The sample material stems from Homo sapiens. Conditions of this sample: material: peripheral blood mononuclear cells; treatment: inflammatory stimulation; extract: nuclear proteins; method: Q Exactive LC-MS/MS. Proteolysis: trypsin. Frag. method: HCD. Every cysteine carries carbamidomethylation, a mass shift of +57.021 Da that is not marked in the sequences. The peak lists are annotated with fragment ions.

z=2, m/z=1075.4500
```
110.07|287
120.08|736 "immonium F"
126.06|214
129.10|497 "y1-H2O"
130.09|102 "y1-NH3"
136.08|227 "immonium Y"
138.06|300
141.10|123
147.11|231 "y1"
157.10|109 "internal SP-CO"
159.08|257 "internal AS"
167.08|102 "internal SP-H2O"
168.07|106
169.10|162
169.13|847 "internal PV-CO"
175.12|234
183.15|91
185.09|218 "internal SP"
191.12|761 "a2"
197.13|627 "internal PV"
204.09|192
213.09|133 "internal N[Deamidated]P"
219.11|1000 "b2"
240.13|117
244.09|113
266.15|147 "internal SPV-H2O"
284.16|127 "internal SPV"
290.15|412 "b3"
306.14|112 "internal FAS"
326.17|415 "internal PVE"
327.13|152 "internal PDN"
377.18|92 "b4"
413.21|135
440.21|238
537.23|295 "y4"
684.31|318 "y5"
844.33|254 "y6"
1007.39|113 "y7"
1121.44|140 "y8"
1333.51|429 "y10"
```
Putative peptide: AFASPVEN[Deamidated]PDNYCFCTEK - likely, 65%; or AFASPVENPDNYCFCTEK selected as M+1 - long shot, 35%
Species: Homo sapiens | Precursor neutral mass: 2148.885 Da